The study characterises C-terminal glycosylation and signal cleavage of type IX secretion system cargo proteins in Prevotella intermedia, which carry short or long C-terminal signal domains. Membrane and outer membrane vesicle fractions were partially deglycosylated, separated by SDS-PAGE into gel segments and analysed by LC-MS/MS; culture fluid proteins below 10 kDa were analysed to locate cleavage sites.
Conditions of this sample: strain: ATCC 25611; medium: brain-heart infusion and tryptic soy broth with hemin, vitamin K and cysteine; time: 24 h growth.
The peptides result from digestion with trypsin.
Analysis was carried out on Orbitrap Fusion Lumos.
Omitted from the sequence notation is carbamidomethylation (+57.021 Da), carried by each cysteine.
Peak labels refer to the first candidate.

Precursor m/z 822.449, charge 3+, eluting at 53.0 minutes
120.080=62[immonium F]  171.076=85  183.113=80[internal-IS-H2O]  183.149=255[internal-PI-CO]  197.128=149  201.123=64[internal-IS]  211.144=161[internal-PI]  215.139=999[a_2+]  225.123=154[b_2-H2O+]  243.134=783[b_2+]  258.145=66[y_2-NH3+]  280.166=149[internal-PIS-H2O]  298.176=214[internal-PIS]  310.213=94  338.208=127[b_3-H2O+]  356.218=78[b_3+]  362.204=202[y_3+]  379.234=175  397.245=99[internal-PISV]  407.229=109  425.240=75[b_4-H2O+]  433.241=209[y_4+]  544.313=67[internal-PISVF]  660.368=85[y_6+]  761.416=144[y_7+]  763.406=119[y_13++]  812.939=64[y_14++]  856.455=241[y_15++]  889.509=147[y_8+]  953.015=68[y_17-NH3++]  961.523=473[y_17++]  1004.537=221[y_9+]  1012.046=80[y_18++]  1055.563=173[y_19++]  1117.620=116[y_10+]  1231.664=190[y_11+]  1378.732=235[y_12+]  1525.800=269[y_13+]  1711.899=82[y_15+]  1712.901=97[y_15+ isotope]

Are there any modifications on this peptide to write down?
No reportable modification.

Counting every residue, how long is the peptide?
Peptide length = 22 residues.

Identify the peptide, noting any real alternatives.
* ELISTPISVFFNIDKTNIASQK 0.99

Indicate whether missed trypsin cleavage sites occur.
The count is 1, after K15.

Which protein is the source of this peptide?
Major outer membrane protein OmpA (PI172_0587, A0AAD1F6L6), residues 286 to 307; the same sequence is also encoded elsewhere (other genes: 12).

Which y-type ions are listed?
y3, y4, y6, y7, y8, y9, y10, y11, y12, y13, y14, y15, y17, y18 and y19.

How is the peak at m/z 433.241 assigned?
You are looking at y_4+ at m/z 433.241, which corresponds to the last 4 residues (ASQK), charge 1+.